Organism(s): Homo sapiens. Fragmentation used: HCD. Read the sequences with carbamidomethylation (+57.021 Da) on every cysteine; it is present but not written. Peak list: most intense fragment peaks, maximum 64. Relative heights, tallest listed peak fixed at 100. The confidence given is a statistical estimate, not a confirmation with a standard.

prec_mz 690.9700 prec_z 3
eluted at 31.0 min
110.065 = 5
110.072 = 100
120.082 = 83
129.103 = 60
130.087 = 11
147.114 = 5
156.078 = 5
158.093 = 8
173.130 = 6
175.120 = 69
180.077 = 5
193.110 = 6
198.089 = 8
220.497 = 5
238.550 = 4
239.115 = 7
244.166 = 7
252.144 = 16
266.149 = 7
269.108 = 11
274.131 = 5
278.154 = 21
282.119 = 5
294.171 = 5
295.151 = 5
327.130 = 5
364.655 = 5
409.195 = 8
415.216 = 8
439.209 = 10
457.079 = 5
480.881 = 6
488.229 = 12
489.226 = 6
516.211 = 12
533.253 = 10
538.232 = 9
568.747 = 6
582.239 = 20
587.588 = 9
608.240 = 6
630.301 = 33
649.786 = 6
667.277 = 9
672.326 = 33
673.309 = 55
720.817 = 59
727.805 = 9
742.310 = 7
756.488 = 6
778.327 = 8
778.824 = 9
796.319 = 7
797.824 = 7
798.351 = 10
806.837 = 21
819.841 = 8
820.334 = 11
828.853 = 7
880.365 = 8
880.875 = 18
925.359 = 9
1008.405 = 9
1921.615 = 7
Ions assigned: 110.072 imm(H), 120.082 imm(F), 129.103 y1-H2O, 130.087 y1-NH3, 147.114 y1, 278.154 y2, 409.195 internal-DHR, 415.216 y3, 720.817 y11++, 778.327 b13++, 778.824 b13++ isotope, 797.824 y13-H2O++, 806.837 y13++, 819.841 b14-H2O++, 820.334 b14-NH3++, 828.853 b14++, 880.365 y14++
Peptide: [Gln->pyro-Glu]-QSIFGDHRDEEEETHMK
Match confidence: good, 90%
Elemental formula: C86H127N25O33S | Calculated mass: 2069.8749 Da | Matched intensity: 45% | Backbone bonds with an ion: 7 of 16 | Protein match: Drebrin (DBN1, Q16643) | Species: Homo sapiens | Stretches of unproven order: Q1-I3, G5-D6, H7-E13